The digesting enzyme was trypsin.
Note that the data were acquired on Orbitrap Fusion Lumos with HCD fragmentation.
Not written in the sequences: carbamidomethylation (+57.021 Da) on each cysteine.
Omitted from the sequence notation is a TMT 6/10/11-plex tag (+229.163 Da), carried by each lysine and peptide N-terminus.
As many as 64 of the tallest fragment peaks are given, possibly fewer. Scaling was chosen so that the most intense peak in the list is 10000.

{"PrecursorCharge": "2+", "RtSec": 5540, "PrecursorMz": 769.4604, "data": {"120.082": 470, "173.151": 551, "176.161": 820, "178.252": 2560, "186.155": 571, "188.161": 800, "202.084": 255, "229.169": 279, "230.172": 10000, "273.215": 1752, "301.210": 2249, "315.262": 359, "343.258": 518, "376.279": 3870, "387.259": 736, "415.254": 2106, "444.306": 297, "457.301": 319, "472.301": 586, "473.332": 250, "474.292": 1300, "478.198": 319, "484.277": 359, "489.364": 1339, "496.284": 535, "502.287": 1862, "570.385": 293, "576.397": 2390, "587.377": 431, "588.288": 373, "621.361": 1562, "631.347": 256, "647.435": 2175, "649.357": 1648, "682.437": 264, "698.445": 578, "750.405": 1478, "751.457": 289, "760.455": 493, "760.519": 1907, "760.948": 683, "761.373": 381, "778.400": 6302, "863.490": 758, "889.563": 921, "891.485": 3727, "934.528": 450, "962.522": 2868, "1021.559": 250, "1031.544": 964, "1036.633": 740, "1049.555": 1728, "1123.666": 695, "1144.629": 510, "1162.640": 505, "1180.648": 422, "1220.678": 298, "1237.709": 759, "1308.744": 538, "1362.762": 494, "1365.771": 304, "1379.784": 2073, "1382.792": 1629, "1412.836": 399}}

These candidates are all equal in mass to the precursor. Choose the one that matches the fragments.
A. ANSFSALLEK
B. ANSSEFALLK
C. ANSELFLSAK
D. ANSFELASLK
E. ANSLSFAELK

Choose D, ANSFELASLK.

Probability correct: 99%
Annotated peaks: y1 376.279; y2 489.364; y3 576.397; y4 647.435; y5 760.519; y6 889.563; y7 1036.633; y8 1123.666; y9 1237.709; b1 301.210; b2 415.254; b3 502.287; b4 649.357; b5 778.400; b6 891.485; b7 962.522; b8 1049.555; b9 1162.640; y9-NH3 1220.678; b3-H2O 484.277; b4-H2O 631.347; b5-NH3 761.373; b8-H2O 1031.544; b9-H2O 1144.629; a1 273.215; a2 387.259; a3 474.292; a4 621.361; a5 750.405; a6 863.490; a7 934.528; a8 1021.559; p-H2O++ 760.455; p-NH3++ 760.948; int. NS 202.084; int. NSFE 478.198; immonium F 120.082; tag ion 230.172